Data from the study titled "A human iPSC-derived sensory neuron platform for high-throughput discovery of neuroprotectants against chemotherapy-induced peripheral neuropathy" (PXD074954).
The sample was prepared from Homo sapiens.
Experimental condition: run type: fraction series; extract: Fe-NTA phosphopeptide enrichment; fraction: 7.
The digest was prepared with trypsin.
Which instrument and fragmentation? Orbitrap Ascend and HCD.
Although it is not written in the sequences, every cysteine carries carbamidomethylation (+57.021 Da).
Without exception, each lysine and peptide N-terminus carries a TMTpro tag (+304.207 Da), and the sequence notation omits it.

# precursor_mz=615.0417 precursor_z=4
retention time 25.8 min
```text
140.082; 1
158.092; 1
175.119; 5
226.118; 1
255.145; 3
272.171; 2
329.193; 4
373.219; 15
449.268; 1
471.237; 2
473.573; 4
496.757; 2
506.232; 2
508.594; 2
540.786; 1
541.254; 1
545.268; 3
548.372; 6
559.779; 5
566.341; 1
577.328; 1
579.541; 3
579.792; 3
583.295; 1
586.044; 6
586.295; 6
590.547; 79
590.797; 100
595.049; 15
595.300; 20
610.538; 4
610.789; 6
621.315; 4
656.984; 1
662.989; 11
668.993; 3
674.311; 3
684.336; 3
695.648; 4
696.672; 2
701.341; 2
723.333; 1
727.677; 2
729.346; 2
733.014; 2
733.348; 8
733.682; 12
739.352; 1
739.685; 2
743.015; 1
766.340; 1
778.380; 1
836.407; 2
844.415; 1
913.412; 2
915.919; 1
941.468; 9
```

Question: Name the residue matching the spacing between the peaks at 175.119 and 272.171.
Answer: A difference of 97.052 is observed; it matches proline (P), residue mass 97.053.

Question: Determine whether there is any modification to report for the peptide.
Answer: The answer is yes: phosphorylation on S9.

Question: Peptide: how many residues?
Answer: Residue count: 21.

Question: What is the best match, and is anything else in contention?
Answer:
1. SGQGSDRGS[+79.9663]GSRPGIEGDTPR, probability 98%

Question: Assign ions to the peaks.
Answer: y1-NH3 at 158.092 | y1 at 175.119 | y2-NH3 at 255.145 | y2 at 272.171 | y3 at 373.219 | b2 at 449.268 | y9 2+ at 471.237 | b7 2+ at 496.757 | b12 3+ at 506.232 | y15 3+ at 541.254 | y5 at 545.268 | b9-H3PO4 2+ at 559.779 | b3 at 577.328 | p-H3PO4 4+ at 590.547 | p-H3PO4 4+ M+1 at 590.797 | p-H2O 4+ at 610.538 | p-NH3 4+ at 610.789 | y12 2+ at 621.315 | y6 at 674.311 | y14-H3PO4 2+ at 684.336 | b18 3+ at 695.648 | b6 at 836.407 | y8 at 844.415 | y9 at 941.468

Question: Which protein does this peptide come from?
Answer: Isoform LCRMP-4 of Dihydropyrimidinase-related protein 3 (DPYSL3, Q14195-2), residues 67 to 87.